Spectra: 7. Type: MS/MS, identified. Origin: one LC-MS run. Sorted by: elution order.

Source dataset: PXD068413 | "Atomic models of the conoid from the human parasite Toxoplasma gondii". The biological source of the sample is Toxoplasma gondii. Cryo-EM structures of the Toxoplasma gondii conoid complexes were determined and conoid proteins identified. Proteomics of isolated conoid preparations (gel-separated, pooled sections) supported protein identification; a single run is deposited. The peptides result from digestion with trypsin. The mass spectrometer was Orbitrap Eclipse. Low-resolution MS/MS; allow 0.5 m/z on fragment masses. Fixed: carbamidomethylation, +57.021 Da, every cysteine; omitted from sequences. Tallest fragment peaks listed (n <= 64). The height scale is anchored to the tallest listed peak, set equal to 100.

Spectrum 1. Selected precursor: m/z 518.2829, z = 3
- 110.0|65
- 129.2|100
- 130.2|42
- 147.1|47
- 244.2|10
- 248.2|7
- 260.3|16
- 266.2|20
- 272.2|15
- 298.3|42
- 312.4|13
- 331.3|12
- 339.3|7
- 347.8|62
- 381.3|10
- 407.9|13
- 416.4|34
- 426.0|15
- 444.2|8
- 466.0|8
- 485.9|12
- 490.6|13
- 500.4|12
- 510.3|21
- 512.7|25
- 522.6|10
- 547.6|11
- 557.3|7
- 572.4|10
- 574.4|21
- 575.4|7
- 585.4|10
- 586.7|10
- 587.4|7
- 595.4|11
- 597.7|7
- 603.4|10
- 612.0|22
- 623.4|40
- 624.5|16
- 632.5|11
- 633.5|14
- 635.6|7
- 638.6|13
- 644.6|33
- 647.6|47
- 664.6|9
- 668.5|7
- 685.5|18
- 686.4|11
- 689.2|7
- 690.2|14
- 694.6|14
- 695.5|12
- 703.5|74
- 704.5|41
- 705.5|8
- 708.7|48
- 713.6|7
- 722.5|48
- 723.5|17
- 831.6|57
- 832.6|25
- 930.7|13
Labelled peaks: 147.1: y1; 260.3: y2; 331.3: y3; 574.4: y5; 703.5: y6; 831.6: y7; 416.4: y7++; 930.7: y8; 466.0: y8++; 522.6: y9++; 644.6: y11++; 708.7: y12++; 266.2: b2; 381.3: b3; 510.3: b4; 623.4: b5; 312.4: b5++; 722.5: b6; 426.0: b7++; 490.6: b8++; 547.6: b9++; 612.0: b10++; 647.6: b11++; 129.2: y1-H2O; 557.3: y5-NH3; 685.5: y6-H2O; 635.6: y11-H2O++; 248.2: b2-H2O; 638.6: b11-H2O++; 595.4: a5; 512.7: p-H2O+++; 110.0: Imm-H; 575.4: y5 isotope; 624.5: b5 isotope; 704.5: y6 isotope; 723.5: b6 isotope
Sequence: HKDELVKENEALK (almost certain)
Theoretical neutral mass: 1551.8257 Da
Mass error: +0.8 ppm
Cleavages seen: 12 of 12
Measured neutral mass: 1551.827 Da
Order taken from the database: none

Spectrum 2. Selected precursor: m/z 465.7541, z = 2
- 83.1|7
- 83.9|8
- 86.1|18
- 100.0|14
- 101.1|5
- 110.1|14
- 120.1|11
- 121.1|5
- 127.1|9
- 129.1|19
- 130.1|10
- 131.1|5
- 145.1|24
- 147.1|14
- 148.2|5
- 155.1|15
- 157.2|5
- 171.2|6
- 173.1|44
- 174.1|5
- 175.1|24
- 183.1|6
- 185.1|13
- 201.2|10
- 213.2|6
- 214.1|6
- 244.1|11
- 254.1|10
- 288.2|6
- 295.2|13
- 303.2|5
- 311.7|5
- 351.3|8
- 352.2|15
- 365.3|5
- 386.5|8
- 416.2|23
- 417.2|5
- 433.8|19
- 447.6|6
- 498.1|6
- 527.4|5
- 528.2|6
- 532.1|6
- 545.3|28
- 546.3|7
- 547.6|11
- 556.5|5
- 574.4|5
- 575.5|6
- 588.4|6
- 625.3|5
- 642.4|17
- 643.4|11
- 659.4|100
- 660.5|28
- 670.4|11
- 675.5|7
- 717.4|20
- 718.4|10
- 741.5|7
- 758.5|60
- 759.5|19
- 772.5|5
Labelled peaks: 175.1: y1; 288.2: y2; 416.2: y3; 545.3: y4; 659.4: y5; 758.5: y6; 173.1: b2; 157.2: y1-H2O; 527.4: y4-H2O; 528.2: y4-NH3; 642.4: y5-NH3; 741.5: y6-NH3; 155.1: b2-H2O; 625.3: b6-H2O; 145.1: a2; 244.1: a3; 86.1: Imm-L/I; 417.2: y3 isotope; 546.3: y4 isotope; 660.5: y5 isotope; 759.5: y6 isotope
Sequence: ATVNEQLR (almost certain)
Theoretical neutral mass: 929.4930 Da
Mass error: +0.6 ppm
Cleavages seen: 6 of 7
Measured neutral mass: 929.494 Da
Order taken from the database: A1-T2

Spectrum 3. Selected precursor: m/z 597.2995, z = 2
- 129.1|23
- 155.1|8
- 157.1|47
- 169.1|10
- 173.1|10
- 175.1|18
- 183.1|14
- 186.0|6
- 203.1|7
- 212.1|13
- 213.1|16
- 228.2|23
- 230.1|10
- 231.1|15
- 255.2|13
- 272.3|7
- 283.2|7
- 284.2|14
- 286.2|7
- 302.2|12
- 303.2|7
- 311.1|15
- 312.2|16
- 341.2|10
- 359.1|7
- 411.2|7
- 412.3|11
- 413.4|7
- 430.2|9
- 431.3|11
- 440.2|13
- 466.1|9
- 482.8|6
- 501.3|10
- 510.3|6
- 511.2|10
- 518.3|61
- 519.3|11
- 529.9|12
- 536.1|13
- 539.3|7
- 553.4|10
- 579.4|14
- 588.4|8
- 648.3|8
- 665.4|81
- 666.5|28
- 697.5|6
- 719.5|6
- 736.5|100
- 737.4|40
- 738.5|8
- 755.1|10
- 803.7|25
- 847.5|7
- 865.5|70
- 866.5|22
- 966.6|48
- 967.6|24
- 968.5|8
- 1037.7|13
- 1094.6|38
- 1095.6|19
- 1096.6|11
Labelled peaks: 175.1: y1; 303.2: y2; 431.3: y3; 518.3: y4; 665.4: y5; 736.5: y6; 865.5: y7; 966.6: y8; 1037.7: y9; 1094.6: y10; 157.1: b2; 228.2: b3; 286.2: y2-NH3; 719.5: y6-NH3; 847.5: y7-H2O; 440.2: b5-H2O; 501.3: y4-NH3 or a6; 588.4: p-H2O++; 666.5: y5 isotope; 737.4: y6 isotope; 866.5: y7 isotope; 967.6: y8 isotope; 1095.6: y10 isotope
Sequence: VGATEAFSQQR (almost certain)
Theoretical neutral mass: 1192.5836 Da
Mass error: +0.7 ppm
Cleavages seen: 10 of 10
Measured neutral mass: 1192.584 Da
Order taken from the database: none

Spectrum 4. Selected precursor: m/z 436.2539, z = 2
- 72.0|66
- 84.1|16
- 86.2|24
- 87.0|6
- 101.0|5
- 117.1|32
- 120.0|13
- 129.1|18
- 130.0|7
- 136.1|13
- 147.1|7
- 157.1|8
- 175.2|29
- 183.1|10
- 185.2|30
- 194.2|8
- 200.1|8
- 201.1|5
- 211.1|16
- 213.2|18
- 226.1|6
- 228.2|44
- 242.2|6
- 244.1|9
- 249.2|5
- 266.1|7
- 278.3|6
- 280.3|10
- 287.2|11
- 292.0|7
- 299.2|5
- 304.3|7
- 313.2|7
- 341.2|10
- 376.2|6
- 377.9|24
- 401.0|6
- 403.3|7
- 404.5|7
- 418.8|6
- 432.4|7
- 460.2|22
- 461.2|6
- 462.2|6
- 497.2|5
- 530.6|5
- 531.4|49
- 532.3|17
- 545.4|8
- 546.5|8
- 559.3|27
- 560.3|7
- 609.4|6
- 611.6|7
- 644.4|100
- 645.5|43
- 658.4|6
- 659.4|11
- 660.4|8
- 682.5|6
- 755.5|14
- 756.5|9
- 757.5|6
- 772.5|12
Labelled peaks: 175.2: y1; 304.3: y2; 403.3: y3; 460.2: y4; 531.4: y5; 644.4: y6; 772.5: y7; 228.2: b2; 341.2: b3; 157.1: y1-H2O; 287.2: y2-NH3; 755.5: y7-NH3; 377.9: y7-H2O++; 211.1: b2-NH3; 200.1: a2; 313.2: a3; 86.2: Imm-L/I; 461.2: y4 isotope; 532.3: y5 isotope; 645.5: y6 isotope
Sequence: VQLAGVER (almost certain)
Theoretical neutral mass: 870.4923 Da
Mass error: +1.1 ppm
Cleavages seen: 7 of 7
Measured neutral mass: 870.493 Da
Order taken from the database: none

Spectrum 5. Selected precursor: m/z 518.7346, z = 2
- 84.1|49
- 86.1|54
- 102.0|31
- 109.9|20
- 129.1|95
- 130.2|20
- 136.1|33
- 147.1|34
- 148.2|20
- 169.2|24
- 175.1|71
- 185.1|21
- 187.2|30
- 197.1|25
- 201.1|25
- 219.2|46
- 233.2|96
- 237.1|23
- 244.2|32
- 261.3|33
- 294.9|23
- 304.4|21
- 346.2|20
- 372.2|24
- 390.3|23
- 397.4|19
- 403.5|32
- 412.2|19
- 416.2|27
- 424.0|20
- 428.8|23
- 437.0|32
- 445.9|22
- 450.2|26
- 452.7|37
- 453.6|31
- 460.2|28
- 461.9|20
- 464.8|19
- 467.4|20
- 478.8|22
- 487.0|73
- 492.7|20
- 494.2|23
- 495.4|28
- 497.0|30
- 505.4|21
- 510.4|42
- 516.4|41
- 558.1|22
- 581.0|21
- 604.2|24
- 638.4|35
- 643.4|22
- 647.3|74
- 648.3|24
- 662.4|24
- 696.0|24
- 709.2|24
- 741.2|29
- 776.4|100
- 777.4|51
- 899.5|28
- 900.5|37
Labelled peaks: 175.1: y1; 304.4: y2; 403.5: y3; 647.3: y5; 776.4: y6; 261.3: b2; 390.3: b3; 505.4: b4; 372.2: b3-H2O; 233.2: a2; 86.1: Imm-L/I; 648.3: y5 isotope; 777.4: y6 isotope
Sequence: M[Oxidation]LEDEVER (almost certain)
Theoretical neutral mass: 1035.4543 Da
Mass error: +0.4 ppm
Cleavages seen: 6 of 7
Measured neutral mass: 1035.455 Da
Order taken from the database: M1-L2

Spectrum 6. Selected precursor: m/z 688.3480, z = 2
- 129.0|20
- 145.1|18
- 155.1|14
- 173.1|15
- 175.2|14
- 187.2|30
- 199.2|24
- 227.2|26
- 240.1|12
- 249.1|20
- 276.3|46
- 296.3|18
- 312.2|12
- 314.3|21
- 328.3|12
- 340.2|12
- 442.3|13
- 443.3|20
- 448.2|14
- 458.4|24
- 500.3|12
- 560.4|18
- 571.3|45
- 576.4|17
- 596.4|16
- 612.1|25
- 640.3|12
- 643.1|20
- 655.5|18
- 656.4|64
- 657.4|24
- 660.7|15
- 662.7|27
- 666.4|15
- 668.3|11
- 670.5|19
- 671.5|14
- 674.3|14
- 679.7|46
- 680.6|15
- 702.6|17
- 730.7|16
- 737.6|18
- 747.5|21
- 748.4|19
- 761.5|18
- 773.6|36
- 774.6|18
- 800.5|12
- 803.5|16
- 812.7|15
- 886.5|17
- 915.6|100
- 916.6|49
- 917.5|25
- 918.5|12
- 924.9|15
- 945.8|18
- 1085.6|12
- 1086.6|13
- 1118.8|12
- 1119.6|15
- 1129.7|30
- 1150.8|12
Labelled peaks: 175.2: y1; 276.3: y2; 448.2: y4; 576.4: y5; 915.6: y8; 458.4: y8++; 227.2: b2; 314.3: b3; 800.5: b7; 296.3: b3-H2O; 443.3: b4-H2O; 199.2: a2; 679.7: p-H2O++; 916.6: y8 isotope
Sequence: LLSM[Oxidation]PEIQGDTR (almost certain)
Theoretical neutral mass: 1374.6813 Da
Mass error: +0.1 ppm
Cleavages seen: 7 of 11
Measured neutral mass: 1374.681 Da
Order taken from the database: P5-I7, G9-D10

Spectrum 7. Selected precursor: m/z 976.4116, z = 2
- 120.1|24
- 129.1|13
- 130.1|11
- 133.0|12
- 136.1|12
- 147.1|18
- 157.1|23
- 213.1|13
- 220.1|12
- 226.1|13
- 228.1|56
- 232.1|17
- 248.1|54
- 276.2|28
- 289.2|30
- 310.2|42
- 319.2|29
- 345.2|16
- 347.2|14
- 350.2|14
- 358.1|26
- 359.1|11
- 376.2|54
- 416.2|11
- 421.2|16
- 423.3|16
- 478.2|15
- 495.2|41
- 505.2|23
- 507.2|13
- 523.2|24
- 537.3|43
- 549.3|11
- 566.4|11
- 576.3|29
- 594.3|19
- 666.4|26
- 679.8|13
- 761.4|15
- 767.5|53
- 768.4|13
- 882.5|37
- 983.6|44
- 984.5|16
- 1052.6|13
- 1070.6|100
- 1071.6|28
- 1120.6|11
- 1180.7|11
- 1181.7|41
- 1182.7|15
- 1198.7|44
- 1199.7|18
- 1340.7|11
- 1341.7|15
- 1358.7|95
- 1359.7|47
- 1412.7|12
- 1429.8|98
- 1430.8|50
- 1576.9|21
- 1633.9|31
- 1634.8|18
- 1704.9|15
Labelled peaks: 147.1: y1; 310.2: y2; 423.3: y3; 537.3: y4; 666.4: y5; 767.5: y6; 882.5: y7; 983.6: y8; 1070.6: y9; 1198.7: y10; 1358.7: y11; 1429.8: y12; 1576.9: y13; 1633.9: y14; 1704.9: y15; 248.1: b2; 319.2: b3; 376.2: b4; 523.2: b5; 594.3: b6; 129.1: y1-H2O; 1180.7: y10-H2O; 1181.7: y10-NH3; 1340.7: y11-H2O; 1341.7: y11-NH3; 1412.7: y12-NH3; 358.1: b4-H2O; 505.2: b5-H2O; 576.3: b6-H2O; 220.1: a2; 495.2: a5; 566.4: a6; 1052.6: y9-H2O or b10-H2O; 120.1: Imm-F; 136.1: Imm-Y; 768.4: y6 isotope; 984.5: y8 isotope; 1071.6: y9 isotope; 1182.7: y10-NH3 isotope; 1199.7: y10 isotope; 1359.7: y11 isotope; 1430.8: y12 isotope; 1634.8: y14 isotope
Sequence: SCAGFACQSTDTENLYK (almost certain)
Theoretical neutral mass: 1950.8088 Da
Mass error: -0.1 ppm
Cleavages seen: 15 of 16
Measured neutral mass: 1950.809 Da
Order taken from the database: S1-C2